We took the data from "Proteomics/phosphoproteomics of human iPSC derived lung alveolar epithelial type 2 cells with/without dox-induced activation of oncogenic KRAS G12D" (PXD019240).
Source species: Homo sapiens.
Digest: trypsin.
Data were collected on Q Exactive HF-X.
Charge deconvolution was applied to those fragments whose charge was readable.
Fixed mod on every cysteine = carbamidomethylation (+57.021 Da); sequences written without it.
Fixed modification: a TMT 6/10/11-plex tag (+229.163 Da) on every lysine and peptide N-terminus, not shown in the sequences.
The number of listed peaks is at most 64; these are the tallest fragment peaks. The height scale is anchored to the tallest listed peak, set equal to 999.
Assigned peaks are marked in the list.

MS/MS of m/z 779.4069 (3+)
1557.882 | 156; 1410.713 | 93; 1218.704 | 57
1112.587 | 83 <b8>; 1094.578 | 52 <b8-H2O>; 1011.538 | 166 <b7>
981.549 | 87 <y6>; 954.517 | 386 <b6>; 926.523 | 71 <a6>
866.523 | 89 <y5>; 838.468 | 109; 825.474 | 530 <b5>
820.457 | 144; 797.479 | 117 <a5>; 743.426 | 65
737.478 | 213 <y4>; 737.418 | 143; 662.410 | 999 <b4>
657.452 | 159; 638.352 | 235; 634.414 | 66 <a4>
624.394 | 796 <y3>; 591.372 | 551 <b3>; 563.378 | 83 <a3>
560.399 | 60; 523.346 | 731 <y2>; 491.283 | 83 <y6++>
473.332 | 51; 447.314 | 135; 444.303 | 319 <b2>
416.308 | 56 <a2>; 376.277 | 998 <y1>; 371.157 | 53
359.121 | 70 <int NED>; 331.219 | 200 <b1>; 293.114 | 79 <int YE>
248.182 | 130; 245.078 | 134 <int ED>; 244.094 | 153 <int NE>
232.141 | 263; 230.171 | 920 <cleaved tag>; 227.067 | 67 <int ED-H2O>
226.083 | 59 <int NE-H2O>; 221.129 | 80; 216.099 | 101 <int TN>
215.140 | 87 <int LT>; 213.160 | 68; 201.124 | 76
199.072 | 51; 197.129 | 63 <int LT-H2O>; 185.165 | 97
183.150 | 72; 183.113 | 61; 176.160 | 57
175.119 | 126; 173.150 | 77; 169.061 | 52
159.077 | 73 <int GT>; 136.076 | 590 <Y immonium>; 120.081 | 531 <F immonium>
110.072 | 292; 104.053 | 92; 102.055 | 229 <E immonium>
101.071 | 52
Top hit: TLFAYEGTNEDELTFK
Confidence: 99%
Modified residues: only the fixed ones
Formula: C101[13C]8H164N20[15N]2O34
Precursor error: -0.0 ppm
Intensity explained: 76%
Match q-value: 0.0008
Protein match: CD2-associated protein (CD2AP, Q9Y5K6)
Location: 276-291
Residues whose order the peaks leave open: N9-E10